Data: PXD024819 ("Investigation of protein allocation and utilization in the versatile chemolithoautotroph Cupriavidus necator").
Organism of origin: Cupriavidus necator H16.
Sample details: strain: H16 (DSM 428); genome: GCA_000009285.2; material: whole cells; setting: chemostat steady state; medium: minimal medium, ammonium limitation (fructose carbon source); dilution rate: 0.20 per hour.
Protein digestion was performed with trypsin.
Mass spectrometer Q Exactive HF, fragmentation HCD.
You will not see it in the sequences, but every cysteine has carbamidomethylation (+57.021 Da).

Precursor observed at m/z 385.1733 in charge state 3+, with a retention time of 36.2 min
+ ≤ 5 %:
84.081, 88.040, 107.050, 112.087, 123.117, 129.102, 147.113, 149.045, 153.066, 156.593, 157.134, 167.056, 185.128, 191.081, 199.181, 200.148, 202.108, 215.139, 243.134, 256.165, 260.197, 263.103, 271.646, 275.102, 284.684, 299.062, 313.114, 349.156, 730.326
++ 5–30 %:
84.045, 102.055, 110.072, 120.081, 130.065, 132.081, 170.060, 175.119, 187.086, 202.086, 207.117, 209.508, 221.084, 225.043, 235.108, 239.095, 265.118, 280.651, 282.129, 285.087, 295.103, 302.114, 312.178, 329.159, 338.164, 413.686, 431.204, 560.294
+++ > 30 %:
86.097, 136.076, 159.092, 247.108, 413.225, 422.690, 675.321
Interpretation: EYWDFTHR, firm, 99%
Mods: none
Molecular formula: C54H68N14O15
Share of listed intensity explained: 62%
Protein's organism: Cupriavidus necator
Order not shown by the fragments: E1-Y2
Peak annotations:
- y1, 175.12
- y2, 312.18
- y2^2, 156.59
- y3, 413.23
- y3^2, 207.12
- y4, 560.29
- y4^2, 280.65
- y5, 675.32
- y5^2, 338.16
- y6^2, 431.20
- y4-H2O^2, 271.65
- y5-H2O^2, 329.16
- y6-NH3^2, 422.69
- b2-H2O, 275.10
- a1, 102.06
- a2, 265.12
- internal DF-CO, 235.11
- internal DF, 263.10
- internal WD, 302.11
- imm E-H2O, 84.05
- imm D, 88.04
- imm H, 110.07
- imm R-NH3, 112.09
- imm F, 120.08
- imm Y, 136.08
- imm W, 159.09